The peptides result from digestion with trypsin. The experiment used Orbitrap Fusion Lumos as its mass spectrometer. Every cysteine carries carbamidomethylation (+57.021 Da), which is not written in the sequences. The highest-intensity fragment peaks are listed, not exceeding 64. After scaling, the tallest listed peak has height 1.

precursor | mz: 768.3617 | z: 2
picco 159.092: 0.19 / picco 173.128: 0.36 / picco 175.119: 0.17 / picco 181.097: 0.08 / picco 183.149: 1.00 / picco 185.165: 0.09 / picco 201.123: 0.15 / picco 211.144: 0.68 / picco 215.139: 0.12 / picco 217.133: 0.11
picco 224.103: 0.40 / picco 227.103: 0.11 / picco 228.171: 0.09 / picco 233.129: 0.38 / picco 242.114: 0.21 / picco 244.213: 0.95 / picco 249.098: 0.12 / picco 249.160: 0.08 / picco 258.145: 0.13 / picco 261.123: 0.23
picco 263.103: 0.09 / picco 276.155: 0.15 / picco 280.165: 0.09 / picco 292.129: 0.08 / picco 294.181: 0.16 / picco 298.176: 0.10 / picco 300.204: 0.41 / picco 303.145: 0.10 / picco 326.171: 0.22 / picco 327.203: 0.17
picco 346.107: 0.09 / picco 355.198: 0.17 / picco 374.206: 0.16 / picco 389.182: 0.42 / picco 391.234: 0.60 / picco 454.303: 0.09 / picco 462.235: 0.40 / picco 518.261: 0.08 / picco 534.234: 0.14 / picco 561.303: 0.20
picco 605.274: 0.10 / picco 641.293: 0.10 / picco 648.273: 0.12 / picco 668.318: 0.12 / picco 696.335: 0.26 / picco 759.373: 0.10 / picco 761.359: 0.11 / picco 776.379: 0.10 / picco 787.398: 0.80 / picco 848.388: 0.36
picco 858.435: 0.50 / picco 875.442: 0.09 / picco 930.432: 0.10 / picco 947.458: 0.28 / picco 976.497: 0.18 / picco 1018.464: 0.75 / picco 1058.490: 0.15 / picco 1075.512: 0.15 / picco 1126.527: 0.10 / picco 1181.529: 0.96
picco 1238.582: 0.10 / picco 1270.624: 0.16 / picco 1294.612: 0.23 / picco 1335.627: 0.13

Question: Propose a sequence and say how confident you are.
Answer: GSPLYCAPEVWEK (prob. 99%)

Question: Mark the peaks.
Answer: y2 = 276.155, y3 = 462.235, y4 = 561.303, y6 = 787.398, y7 = 858.435, y8 = 1018.464, y9 = 1181.529, y10 = 1294.612, y11++ = 696.335, b3 = 242.114, b4 = 355.198, b5 = 518.261, y2-H2O = 258.145, b3-H2O = 224.103, a4 = 327.203, int(SPL-H2O) = 280.165, int(SPL) = 298.176, int(PEV) = 326.171, int(PLY) = 374.206, int(PLYC) = 534.234, int(PLYCA) = 605.274, int(PEVWE) = 641.293, immonium W = 159.092

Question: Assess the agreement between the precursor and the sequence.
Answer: Computed m/z 768.3636, giving -2.5 ppm error.

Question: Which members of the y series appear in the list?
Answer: y2, y3, y4, y6, y7, y8, y9, y10 and y11.